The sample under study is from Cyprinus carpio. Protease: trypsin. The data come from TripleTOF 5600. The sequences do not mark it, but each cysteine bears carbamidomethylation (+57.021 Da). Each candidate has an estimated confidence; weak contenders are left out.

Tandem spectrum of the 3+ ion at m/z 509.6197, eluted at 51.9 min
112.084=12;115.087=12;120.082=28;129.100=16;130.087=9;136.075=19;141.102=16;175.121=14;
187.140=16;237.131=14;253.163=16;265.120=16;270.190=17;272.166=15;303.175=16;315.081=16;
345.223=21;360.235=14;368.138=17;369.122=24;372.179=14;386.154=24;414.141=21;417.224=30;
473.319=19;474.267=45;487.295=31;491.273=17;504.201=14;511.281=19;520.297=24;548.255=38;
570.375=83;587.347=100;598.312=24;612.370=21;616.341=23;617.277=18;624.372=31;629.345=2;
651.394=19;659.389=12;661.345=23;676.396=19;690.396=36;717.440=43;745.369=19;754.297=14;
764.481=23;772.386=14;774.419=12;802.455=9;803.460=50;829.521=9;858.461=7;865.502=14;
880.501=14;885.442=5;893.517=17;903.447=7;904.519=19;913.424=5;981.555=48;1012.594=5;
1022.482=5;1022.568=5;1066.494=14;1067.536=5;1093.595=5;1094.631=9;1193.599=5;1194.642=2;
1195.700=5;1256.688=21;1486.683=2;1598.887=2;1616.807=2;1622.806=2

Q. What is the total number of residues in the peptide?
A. 13 residues long.

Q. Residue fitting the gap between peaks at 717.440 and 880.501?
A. Observed 163.061, residue mass 163.063, matched to tyrosine (Y).

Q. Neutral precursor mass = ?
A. That works out to 1525.837 Da: (m/z − 1.00728) × 3.

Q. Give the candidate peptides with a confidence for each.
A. APYTLTYFPIKGR
Confidence: 0.99

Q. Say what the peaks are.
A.
  120.082 imm(F)
  136.075 imm(Y)
  141.102 a2
  175.121 y1
  360.235 y3
  473.319 y4
  491.273 y8++
  570.375 y5
  717.440 y6
  880.501 y7
  981.555 y8
  1094.631 y9
  1195.700 y10